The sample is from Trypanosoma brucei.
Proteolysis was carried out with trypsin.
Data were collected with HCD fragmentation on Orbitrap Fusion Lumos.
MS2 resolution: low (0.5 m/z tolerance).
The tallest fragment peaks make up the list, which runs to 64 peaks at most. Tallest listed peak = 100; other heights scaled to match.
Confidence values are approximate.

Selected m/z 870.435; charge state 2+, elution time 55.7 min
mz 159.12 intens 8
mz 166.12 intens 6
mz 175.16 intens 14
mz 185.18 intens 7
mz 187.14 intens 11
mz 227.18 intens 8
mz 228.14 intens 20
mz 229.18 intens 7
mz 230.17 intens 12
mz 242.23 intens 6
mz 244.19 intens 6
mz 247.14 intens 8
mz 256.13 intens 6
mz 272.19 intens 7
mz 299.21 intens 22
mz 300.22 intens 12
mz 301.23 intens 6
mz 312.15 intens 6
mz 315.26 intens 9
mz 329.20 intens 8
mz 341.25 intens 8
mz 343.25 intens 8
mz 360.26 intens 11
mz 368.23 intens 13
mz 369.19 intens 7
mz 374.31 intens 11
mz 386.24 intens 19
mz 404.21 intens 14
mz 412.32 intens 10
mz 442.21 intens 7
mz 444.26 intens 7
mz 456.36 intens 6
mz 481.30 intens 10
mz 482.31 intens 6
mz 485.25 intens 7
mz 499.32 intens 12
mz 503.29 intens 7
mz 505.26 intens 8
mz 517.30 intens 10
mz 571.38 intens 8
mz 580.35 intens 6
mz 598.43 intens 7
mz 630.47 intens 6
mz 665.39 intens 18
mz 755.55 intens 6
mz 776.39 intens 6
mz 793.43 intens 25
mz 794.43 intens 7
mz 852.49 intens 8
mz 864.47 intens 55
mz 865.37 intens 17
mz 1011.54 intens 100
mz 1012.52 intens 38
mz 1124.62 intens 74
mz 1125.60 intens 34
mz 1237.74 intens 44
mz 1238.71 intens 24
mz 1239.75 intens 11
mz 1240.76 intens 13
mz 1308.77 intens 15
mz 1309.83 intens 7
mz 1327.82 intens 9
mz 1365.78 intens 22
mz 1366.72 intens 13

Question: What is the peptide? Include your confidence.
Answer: VSSTGALLFAQC[Carbamidomethyl]MAQR (high, 99%)

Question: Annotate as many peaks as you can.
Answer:
159.12 → a2+
175.16 → y1+
187.14 → b2+
256.13 → b3-H2O+
374.31 → y3+
404.21 → a5+
485.25 → b6-H2O+
503.29 → b6+
505.26 → y4+
598.43 → b7-H2O+
665.39 → y5+
776.39 → y6-NH3+
793.43 → y6+
794.43 → y6+ isotope
864.47 → y7+
865.37 → y7+ isotope
1011.54 → y8+
1012.52 → y8+ isotope
1124.62 → y9+
1125.60 → y9+ isotope
1237.74 → y10+
1238.71 → y10+ isotope
1308.77 → y11+
1309.83 → y11+ isotope
1365.78 → y12+

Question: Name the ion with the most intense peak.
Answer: Assignment for m/z 1011.54: y8+, i.e. the last 8 residues (FAQCMAQR), charge 1+.